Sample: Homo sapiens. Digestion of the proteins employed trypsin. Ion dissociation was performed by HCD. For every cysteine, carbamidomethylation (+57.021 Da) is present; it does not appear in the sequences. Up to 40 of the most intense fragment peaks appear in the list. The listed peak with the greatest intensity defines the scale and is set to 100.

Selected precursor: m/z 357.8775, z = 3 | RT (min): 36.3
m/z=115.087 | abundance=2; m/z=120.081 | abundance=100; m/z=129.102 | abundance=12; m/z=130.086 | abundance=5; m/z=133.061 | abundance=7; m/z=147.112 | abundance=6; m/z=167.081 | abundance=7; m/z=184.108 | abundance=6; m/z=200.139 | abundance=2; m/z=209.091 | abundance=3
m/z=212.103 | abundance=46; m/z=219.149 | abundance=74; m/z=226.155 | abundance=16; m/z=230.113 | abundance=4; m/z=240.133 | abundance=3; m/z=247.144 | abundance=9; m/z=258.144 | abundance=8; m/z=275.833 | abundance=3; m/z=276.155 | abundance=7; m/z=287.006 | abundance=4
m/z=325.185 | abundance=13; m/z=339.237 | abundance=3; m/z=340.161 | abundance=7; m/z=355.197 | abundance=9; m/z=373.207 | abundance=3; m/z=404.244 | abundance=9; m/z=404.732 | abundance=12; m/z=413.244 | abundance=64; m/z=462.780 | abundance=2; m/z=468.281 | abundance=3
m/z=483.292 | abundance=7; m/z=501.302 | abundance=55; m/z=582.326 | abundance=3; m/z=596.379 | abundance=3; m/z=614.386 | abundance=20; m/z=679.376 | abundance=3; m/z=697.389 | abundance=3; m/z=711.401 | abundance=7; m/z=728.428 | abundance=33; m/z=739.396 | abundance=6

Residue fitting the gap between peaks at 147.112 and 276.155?
The observed gap, 129.043, agrees with the residue mass of glutamate (E), 129.043.

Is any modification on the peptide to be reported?
Modifications to report: none.

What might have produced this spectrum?
FVPNLPKEK, 99%

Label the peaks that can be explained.
120.081 → imm. F
129.102 → y1-18
130.086 → y1-17
147.112 → y1
184.108 → internal PN-28
212.103 → internal PN
219.149 → a2
226.155 → internal PK
247.144 → b2
258.144 → y2-18
275.833 → y7^3
276.155 → y2
325.185 → internal PNL
339.237 → internal LPK
355.197 → internal PKE
404.732 → y7-17^2
413.244 → y7^2
462.780 → y8^2
468.281 → internal LPKE
483.292 → y4-18
501.302 → y4
596.379 → y5-18
614.386 → y5
679.376 → internal PNLPKE
711.401 → y6-17
728.428 → y6